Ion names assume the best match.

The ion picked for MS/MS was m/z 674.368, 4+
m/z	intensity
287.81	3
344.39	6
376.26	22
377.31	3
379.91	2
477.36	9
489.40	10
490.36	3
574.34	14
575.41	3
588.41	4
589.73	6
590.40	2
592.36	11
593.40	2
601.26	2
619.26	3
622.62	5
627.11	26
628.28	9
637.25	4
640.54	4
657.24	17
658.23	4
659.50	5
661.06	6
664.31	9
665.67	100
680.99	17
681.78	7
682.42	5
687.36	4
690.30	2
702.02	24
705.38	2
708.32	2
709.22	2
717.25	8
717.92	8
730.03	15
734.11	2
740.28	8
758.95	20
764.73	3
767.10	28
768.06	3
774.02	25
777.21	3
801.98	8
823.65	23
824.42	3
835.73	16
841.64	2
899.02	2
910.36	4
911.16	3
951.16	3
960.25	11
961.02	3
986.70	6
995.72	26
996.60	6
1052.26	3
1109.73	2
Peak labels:
mz,ion
376.26,y1
477.36,y2
592.36,y3
705.38,y4
637.25,b6
708.32,b7
910.36,b9
960.25,b18++
995.72,b19++
1052.26,b20++
1109.73,b21++
574.34,y3-H2O
619.26,b6-H2O
835.73,y13-H2O++ or y21-H2O+++
377.31,y1 isotope
593.40,y3 isotope
911.16,b9 isotope
Plausible peptides: {"TATESFASDPILYRPVAVALDTK[TMT6plex]": 0.99}
Mods: a TMT 6/10/11-plex tag on K23; Elemental formula: C119[13C]4H197N28[15N]O38; Share of listed intensity explained: 23%; Organism: Homo sapiens

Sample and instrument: The material is from Homo sapiens. The digest was prepared with trypsin. How were the spectra acquired? On Orbitrap Fusion, using CID. The fragment scans are low resolution (about ±0.5 m/z).